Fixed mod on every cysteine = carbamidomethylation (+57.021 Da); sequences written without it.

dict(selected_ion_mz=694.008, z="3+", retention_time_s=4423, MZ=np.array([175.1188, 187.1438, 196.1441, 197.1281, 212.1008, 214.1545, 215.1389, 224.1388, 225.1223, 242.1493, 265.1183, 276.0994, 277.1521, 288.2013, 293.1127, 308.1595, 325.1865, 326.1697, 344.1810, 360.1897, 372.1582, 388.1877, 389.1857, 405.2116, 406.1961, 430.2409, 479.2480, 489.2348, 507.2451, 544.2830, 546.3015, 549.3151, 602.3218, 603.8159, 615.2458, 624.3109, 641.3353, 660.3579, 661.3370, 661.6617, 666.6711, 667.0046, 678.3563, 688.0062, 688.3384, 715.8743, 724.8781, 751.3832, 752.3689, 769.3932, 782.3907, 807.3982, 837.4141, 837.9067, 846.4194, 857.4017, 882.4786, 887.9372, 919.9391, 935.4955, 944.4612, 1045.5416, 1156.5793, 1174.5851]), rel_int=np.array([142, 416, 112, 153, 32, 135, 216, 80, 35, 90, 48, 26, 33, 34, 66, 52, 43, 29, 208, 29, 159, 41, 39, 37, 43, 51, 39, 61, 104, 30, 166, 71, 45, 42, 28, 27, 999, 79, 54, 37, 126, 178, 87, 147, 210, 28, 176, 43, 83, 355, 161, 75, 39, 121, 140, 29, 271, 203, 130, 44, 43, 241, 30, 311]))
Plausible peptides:
  QLM[Oxidation]QDELDRKEEQVFR [99%]
Theoretical neutral mass: 2079.0055 Da
Matched intensity: 37%
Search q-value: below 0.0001
Source protein: Unconventional myosin-Va (Myo5a, Q99104)
Protein's organism: Mus musculus
Measured neutral mass: 2079.002 Da
Order not fixed by the main ion series: Q1-L2, Q13-F15
Peak assignments:
- y1, 175.1188
- a2, 214.1545
- b2-H2O, 224.1388
- b2-NH3, 225.1223
- b2, 242.1493
- b3-CH4SO, 325.1865
- b3-NH3, 372.1582
- b3, 389.1857
- y8²⁺, 546.3015
- y4, 549.3151
- y9²⁺, 603.8159
- b5-NH3, 615.2458
- y10²⁺, 660.3579
- y5-NH3, 661.3370
- y5, 678.3563
- precursor-H2O³⁺, 688.0062
- precursor-NH3³⁺, 688.3384
- y11-H2O²⁺, 715.8743
- y11²⁺, 724.8781
- y12²⁺, 782.3907
- y6, 807.3982
- y13-H2O²⁺, 837.4141
- y13-NH3²⁺, 837.9067
- y13²⁺, 846.4194
- y14-CH4SO²⁺, 887.9372
- y14²⁺, 919.9391
- y7, 935.4955

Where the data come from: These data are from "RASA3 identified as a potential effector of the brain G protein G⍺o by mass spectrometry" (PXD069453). Sample from Mus musculus. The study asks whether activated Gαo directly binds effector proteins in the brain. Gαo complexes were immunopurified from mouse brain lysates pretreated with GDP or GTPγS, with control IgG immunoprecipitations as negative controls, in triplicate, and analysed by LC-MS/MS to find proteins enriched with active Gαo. Sample conditions: material: whole brain lysate immunoprecipitate; treatment: anti-Gαo IP, GDP; dose: 100 µM nucleotide; extract: gel plug in-gel tryptic digest. The proteins were cleaved with trypsin. The mass spectrometer was Q Exactive Plus.